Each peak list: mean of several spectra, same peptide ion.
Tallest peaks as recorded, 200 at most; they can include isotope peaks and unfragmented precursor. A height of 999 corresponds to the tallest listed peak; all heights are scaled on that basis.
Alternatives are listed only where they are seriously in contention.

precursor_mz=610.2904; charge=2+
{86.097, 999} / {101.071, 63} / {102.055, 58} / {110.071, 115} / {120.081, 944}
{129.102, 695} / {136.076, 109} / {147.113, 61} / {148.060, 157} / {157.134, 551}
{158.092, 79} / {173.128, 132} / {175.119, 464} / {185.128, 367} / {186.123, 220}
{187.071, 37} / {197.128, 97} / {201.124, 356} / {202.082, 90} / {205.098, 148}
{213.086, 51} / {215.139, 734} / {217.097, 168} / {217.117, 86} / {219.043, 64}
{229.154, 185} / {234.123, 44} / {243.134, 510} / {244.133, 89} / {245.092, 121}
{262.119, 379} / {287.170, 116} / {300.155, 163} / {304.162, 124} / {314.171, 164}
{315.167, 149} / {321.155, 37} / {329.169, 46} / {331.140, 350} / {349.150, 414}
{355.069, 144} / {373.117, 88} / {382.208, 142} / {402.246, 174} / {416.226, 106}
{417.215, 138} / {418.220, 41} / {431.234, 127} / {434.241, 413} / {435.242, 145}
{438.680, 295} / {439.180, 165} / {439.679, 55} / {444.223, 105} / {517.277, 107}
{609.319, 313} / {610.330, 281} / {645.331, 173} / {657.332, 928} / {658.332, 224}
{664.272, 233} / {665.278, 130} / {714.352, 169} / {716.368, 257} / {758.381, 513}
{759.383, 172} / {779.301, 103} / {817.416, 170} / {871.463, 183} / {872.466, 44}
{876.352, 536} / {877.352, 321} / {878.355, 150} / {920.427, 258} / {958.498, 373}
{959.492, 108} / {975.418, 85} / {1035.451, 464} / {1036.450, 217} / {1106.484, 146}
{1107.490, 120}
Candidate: LADCTAQDLNR
Confidence: 99%
Elemental formula: C48H82N16O19S | Calculated monoisotopic mass: 1218.5663 Da | Explained intensity: 26% | Protein: DNA topoisomerase 4 subunit B (parE, P20083) | Position in protein: 401-411 | Stretches of unproven order: L9-N10
What each peak is: y1 175.119, y3 402.246, y4 517.277, y5 645.331, y6 716.368, y7 817.416, y8 920.427, y9 1035.451, y10 1106.484, b2 185.128, b3 300.155, y1-NH3 158.092, a2 157.134, imm. L/I 86.097, imm. Q 101.071, y9 13C 1036.450, y10 13C 1107.490

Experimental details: Taxon: Escherichia coli. Fragmentation type: HCD.